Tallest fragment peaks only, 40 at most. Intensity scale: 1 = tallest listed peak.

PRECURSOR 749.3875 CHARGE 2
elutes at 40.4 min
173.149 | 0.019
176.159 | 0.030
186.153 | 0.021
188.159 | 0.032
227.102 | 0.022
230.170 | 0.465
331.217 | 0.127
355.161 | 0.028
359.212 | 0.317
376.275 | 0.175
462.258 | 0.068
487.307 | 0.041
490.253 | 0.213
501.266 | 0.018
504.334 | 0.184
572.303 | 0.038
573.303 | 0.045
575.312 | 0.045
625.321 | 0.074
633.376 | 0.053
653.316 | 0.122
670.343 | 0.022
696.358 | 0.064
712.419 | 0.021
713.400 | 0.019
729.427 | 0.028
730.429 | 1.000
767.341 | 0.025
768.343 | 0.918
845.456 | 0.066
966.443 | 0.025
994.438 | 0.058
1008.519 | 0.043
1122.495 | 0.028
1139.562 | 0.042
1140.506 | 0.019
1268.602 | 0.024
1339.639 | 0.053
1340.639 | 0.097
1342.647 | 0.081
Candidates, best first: {"(tmt)-EMYDPEQK(tmt)": 0.99}
Mods: a TMT 6/10/11-plex tag on the N-terminus and a TMT 6/10/11-plex tag on K8 | Chemical formula: C60[13C]8H106N12[15N]2O21S | Mass error: +1.2 ppm | Bond coverage: 7 of 7 | Precursor neutral mass: 1496.760 Da | Order not fixed by the main ion series: none
Fragment matches:
- internal-PE, 227.102
- intact tag, 230.170
- a1, 331.217
- internal-PEQ, 355.161
- b1, 359.212
- y1, 376.275
- a2, 462.258
- y2-NH3, 487.307
- b2, 490.253
- y2, 504.334
- a3, 625.321
- y3, 633.376
- b3, 653.316
- y4-H2O, 712.419
- y4-NH3, 713.400
- y4, 730.429
- b4, 768.343
- y5, 845.456
- a6, 966.443
- b6, 994.438
- y6, 1008.519
- b7, 1122.495
- y7, 1139.562

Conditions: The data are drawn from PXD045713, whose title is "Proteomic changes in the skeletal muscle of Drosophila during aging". The biological material was derived from Drosophila melanogaster. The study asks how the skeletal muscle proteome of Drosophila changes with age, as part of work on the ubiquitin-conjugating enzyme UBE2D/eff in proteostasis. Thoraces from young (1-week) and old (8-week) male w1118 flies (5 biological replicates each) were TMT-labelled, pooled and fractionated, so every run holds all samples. The sample: run type: fraction series; strain: w1118; material: thorax (skeletal muscle), male; mixed conditions: age 1 week and 8 weeks; fraction: 1. The proteins were cleaved with trypsin. Spectra were recorded on Orbitrap Fusion using HCD fragmentation.